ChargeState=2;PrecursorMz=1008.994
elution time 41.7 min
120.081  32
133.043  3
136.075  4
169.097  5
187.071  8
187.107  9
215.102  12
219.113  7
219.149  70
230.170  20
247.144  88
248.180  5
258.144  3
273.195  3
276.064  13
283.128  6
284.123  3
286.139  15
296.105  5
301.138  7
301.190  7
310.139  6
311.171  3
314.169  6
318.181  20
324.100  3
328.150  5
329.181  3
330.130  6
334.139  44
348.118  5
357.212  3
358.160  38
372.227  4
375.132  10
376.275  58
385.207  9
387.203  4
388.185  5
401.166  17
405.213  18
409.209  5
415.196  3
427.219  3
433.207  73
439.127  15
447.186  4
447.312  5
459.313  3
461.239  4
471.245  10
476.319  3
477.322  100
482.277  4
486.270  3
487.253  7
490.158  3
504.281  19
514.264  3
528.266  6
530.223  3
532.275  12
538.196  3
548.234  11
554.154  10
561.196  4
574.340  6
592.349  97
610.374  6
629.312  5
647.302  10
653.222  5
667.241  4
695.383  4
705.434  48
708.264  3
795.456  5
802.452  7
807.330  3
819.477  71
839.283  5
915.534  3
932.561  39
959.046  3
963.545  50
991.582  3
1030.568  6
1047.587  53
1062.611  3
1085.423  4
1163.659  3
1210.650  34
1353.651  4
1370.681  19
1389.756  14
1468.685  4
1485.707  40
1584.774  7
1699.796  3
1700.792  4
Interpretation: VFADVDC(+57.02)YDLNIDTK(+229.16) [near certain]
Mods: carbamidomethylation on C7 and a TMT 6/10/11-plex tag on K15 | Chemical formula: C86[13C]4H138N19[15N]O30S | Calculated mass: 2015.9713 Da | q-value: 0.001 | Neutral mass: 2015.973 Da | Residues the ladder does not order: V1-F2
Peaks accounted for: 120.081: immonium F, 133.043: immonium C(cam), 136.075: immonium Y, 187.071: int AD, 187.107: int DV-28, 215.102: int DV, 219.113: int FA, 219.149: a2, 230.170: tag ion, 247.144: b2, 276.064: int DC(+57.02), 286.139: int ADV, 296.105: int C(+57.02)Y-28, 318.181: b3, 324.100: int C(+57.02)Y, 330.130: int DVD, 334.139: int FAD, 375.132: int VDC(+57.02), 376.275: y1, 401.166: int ADVD, 405.213: a4, 415.196: b4-18, 433.207: b4, 439.127: int DC(+57.02)Y, 459.313: y2-18, 477.322: y2, 490.158: int DVDC(+57.02), 504.281: a5, 514.264: b5-18, 532.275: b5, 538.196: int VDC(+57.02)Y, 554.154: int DC(+57.02)YD, 574.340: y3-18, 592.349: y3, 647.302: b6, 705.434: y4, 802.452: y5-17, 807.330: b7, 819.477: y5, 915.534: y6-17, 932.561: y6, 1030.568: y7-17, 1047.587: y7, 1085.423: b9, 1210.650: y8, 1353.651: y9-17, 1370.681: y9, 1468.685: y10-17, 1485.707: y10, 1584.774: y11, 1699.796: y12, 1700.792: y12 isotope

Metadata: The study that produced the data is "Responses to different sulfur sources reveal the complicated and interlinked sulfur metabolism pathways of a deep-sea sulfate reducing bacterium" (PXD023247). Organism of origin: Oceanidesulfovibrio marinus. Recorded for this sample: run type: fraction series; strain: CS1; material: cells. The peptides result from digestion with trypsin. Instrument and fragmentation method: Q Exactive Plus, HCD.